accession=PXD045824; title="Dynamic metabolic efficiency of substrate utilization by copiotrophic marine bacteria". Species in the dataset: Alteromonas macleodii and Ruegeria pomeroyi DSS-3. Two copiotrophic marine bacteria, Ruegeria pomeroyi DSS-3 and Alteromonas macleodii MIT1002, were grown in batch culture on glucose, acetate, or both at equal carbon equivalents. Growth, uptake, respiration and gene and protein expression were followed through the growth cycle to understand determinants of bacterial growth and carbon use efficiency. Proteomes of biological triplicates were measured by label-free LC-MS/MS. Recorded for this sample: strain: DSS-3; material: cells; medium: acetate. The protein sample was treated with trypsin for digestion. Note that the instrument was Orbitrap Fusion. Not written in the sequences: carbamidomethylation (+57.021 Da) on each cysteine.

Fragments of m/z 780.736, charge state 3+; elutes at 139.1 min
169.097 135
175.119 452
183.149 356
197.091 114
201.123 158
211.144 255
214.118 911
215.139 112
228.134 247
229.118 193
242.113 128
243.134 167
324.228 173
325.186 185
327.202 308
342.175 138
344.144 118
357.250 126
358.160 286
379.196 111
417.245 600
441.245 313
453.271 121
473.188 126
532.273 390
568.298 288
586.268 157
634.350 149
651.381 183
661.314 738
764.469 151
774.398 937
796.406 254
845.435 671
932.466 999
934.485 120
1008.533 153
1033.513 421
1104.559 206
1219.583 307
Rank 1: VNLNPILEDLDATSALEDLER
ID confidence: very high
Modifications: none | Molecular formula: C100H166N26O38 | Monoisotopic mass: 2339.1856 Da | Intensity explained: 91% | Bond coverage: 16 of 20 | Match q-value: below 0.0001 | Observed mass: 2339.186 Da | Residues whose order the peaks leave open: V1-N2, P5-I6, E8-D9, L19-E20
Peak annotations:
175.119  y1
183.149  int. PI-CO
197.091  b2-NH3
201.123  int. DL-CO
211.144  int. PI
214.118  b2
215.139  int. LE-CO
228.134  int. NL
229.118  int. DL
243.134  int. LE
324.228  int. PIL
325.186  int. LNP
327.202  b3
342.175  int. NLN
344.144  int. DLD
358.160  int. LED
417.245  y3
441.245  b4
453.271  int. PILE
473.188  int. EDLD
532.273  y4
568.298  int. PILED
634.350  b6-NH3
651.381  b6
661.314  y5
764.469  b7
774.398  y6
845.435  y7
932.466  y8
1008.533  b9
1033.513  y9
1104.559  y10
1219.583  y11